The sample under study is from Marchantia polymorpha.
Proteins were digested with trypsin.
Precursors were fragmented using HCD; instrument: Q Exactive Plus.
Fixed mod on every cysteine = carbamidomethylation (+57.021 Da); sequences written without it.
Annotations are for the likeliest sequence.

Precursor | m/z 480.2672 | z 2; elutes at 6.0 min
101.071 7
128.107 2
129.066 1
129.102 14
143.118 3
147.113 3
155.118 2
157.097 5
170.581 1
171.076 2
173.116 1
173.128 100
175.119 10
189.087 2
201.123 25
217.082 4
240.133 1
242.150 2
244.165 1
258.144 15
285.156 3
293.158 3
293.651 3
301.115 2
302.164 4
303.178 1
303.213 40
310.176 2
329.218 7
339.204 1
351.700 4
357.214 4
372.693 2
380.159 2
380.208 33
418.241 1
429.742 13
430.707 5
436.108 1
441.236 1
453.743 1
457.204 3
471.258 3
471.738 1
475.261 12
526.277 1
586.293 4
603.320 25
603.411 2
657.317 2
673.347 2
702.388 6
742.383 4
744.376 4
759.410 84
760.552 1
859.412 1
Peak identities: 101.071 is immonium Q | 129.102 is int VG-CO | 157.097 is int VG | 173.128 is a2+ | 175.119 is y1+ | 201.123 is b2+ | 240.133 is b3-H2O+ | 258.144 is b3+ | 285.156 is int GVQ | 293.158 is y5-H2O++ | 293.651 is y5-NH3++ | 301.115 is int QGD | 302.164 is y5++ | 303.213 is y2+ | 329.218 is a4+ | 339.204 is b4-H2O+ | 351.700 is y6++ | 357.214 is b4+ | 380.208 is y7++ | 418.241 is y3+ | 429.742 is y8++ | 471.258 is parent-H2O++ | 475.261 is y4+ | 586.293 is y5-NH3+ | 603.320 is y5+ | 657.317 is b7+ | 702.388 is y6+ | 742.383 is y7-NH3+ | 759.410 is y7+
Sequence: TVGVQGDKR 99%
Precursor mass error: +0.3 ppm | Explained intensity: 89% | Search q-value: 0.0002 | Organism: Marchantia polymorpha | Observed mass: 958.520 Da | Stretches of unproven order: none